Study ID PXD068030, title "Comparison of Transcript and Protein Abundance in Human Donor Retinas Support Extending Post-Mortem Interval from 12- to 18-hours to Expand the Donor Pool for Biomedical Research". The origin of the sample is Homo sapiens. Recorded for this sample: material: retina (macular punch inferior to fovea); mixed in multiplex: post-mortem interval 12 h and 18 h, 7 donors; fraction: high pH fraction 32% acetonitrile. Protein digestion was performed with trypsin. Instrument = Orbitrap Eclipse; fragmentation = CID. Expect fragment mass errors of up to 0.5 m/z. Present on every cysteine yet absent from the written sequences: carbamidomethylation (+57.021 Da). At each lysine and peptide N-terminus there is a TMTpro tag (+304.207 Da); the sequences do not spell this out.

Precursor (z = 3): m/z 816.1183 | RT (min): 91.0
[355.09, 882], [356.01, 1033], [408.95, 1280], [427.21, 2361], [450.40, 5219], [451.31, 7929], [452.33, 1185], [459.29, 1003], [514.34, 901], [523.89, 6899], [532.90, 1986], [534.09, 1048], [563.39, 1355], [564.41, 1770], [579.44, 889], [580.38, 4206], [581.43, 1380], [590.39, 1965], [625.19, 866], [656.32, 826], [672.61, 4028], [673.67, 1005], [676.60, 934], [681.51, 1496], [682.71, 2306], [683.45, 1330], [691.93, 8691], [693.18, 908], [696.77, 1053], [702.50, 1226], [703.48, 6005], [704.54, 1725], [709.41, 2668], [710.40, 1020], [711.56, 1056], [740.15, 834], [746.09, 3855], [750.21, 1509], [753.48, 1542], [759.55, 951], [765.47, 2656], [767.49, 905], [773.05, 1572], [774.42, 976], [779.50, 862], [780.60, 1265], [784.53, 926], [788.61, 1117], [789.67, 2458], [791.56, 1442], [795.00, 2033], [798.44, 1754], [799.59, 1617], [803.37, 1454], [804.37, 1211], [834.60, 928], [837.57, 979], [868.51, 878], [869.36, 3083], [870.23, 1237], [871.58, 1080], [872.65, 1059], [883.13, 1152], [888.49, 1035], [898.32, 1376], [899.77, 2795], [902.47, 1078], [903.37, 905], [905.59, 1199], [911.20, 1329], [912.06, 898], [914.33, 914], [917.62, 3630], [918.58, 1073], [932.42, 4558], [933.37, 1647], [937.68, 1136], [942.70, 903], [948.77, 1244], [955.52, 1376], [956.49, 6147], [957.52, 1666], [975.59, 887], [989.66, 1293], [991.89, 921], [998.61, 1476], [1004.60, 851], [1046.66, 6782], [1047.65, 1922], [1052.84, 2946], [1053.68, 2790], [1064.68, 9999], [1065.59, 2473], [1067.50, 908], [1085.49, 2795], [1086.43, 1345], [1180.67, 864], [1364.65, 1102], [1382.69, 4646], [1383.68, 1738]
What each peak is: {"y1 +K": 451.31, "y2 +E": 580.38, "y3 +E": 709.41, "y4 +C": 869.36, "y5 +S": 956.49, "y6 +E": 1085.49, "y9 +PSL": 1382.69, "y9^2": 691.93, "y10^2 +F": 765.47, "b3 +ITA": 590.39, "b4 +I": 703.48, "b6 +IT": 917.62, "b7 +F": 1064.68, "b9^2 +PS": 625.19, "b10^2 +L": 681.51, "b11^2 +E": 746.09, "b12^2 +S": 789.67, "b15^2 +CEE": 998.61, "y2-17": 563.39, "y6-18": 1067.50, "b7-18": 1046.66, "b10-18^2": 672.61, "a5": 788.61, "y1 13C": 452.33, "b4 13C": 704.54, "y3 13C": 710.40, "y4 13C": 870.23, "b6 13C": 918.58, "y5 13C": 957.52, "b7-18 13C": 1047.65, "b7 13C": 1065.59, "y6 13C": 1086.43, "y9 13C": 1383.68}
Proposed sequence: ITAIITFPSLESCEEK, probability 0.99
Bonds covered: 11 of 15